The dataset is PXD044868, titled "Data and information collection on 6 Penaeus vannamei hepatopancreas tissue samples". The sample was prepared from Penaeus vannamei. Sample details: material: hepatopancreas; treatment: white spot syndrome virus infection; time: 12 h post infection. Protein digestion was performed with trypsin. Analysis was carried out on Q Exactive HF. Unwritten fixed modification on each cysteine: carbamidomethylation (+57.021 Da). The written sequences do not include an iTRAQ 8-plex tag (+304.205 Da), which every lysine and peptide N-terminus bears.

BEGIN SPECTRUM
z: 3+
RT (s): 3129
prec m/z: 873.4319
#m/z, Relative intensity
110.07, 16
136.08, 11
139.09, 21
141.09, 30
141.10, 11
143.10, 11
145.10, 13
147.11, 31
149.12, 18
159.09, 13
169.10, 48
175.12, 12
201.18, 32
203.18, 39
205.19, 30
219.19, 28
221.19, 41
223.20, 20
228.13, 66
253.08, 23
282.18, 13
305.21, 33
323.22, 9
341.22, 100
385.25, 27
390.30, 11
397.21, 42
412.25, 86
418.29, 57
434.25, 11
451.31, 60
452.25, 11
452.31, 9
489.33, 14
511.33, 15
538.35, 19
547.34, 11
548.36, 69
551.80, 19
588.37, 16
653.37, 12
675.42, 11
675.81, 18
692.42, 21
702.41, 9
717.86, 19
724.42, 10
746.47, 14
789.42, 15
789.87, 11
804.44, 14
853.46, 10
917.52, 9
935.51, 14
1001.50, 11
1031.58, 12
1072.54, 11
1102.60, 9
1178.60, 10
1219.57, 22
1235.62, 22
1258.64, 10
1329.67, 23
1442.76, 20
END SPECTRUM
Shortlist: {"LEQELNAANM[Oxidation]AMEEADSK": "leaning", "LEQELNAANMAM[Oxidation]EEADSK": "doubtful"}
Same sequence; the site is what is uncertain.
Annotated peaks under the best match: y1 451.31, y2 538.35, y3 653.37, y4 724.42, y5 853.46, b1 418.29, b2 547.34, b4 804.44, b5 917.52, b6 1031.58, b7 1102.60, a1 390.30